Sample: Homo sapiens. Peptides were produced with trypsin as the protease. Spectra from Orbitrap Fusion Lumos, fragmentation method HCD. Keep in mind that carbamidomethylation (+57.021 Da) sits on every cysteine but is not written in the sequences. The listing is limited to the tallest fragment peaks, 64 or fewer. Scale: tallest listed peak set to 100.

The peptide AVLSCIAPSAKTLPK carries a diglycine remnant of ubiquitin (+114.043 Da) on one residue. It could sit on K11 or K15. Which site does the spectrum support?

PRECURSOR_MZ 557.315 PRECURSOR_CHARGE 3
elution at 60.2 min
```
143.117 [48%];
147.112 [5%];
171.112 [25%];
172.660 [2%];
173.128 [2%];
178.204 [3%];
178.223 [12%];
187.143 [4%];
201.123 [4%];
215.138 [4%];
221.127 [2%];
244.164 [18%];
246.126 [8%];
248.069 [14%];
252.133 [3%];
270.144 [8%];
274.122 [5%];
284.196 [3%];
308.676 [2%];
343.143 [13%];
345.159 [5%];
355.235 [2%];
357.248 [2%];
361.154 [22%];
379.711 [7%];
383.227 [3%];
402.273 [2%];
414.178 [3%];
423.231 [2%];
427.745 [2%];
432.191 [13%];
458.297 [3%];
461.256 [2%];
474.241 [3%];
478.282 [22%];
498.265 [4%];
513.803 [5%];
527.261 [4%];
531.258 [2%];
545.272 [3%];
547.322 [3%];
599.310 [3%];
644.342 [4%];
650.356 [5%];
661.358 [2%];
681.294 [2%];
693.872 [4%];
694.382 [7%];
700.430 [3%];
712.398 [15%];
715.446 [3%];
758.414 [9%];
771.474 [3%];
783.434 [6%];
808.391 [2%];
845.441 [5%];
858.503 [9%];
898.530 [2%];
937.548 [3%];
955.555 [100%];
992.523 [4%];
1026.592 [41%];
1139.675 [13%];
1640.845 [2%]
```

Placement on K11 fits y1 at 147.112, y2 at 244.164 and y4 at 458.297; placement on K15 does not. The modified site is K11, giving AVLSCIAPSAK[GG]TLPK.

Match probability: 99%
Ions assigned:
a2: 143.12
y1: 147.11
b2: 171.11
int(LS-CO): 173.13
int(TL-CO): 187.14
int(LS): 201.12
int(TL): 215.14
y2: 244.16
int(CI-CO): 246.13
int(SC): 248.07
int(CI): 274.12
b3: 284.20
int(LSC-H2O): 343.14
int(CIA): 345.16
y3: 357.25
int(LSC): 361.15
int(SCIA): 432.19
y4: 458.30
y8^2: 478.28
int(PSAK[GG]): 498.27
y9^2: 513.80
b5: 531.26
int(PSAK[GG]T): 599.31
b6: 644.34
y11^2: 650.36
y12^2: 693.87
y5: 700.43
int(PSAK[GG]TL): 712.40
y6: 771.47
y7: 858.50
y8-H2O: 937.55
y8: 955.56
y9: 1026.59
y10: 1139.68